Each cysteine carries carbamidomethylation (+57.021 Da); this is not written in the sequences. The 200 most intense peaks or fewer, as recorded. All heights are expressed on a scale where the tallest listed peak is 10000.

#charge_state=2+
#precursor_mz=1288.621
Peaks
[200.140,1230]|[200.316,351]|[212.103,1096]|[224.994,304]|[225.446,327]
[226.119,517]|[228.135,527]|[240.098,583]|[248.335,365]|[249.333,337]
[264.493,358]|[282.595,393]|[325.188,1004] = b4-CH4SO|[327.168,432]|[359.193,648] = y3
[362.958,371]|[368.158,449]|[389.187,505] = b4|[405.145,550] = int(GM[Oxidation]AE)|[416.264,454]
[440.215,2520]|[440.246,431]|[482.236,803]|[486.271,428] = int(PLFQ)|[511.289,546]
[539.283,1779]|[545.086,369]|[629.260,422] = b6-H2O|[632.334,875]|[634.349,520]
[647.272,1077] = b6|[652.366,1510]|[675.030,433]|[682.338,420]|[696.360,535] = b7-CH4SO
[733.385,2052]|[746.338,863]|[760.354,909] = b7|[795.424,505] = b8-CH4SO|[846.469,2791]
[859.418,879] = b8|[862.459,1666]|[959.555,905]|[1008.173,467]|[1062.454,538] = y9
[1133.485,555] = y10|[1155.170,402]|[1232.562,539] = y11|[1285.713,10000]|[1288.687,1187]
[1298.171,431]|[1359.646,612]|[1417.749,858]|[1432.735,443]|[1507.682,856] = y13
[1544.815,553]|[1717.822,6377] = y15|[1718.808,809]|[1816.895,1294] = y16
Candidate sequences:
* IGM[Oxidation]AEEIVPLFQVAW[Dioxidation]NDAANPDK	0.35
* something unlisted	0.65
Precursor neutral mass: 2575.227 Da

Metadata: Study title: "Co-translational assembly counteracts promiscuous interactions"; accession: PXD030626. The specimen is from Saccharomyces cerevisiae. Experimental condition: material: affinity pull-down eluate. The enzyme used for digestion was trypsin. The instrument in this experiment was Orbitrap Fusion Lumos. The software merged each recognised isotope cluster into one peak at charge 1.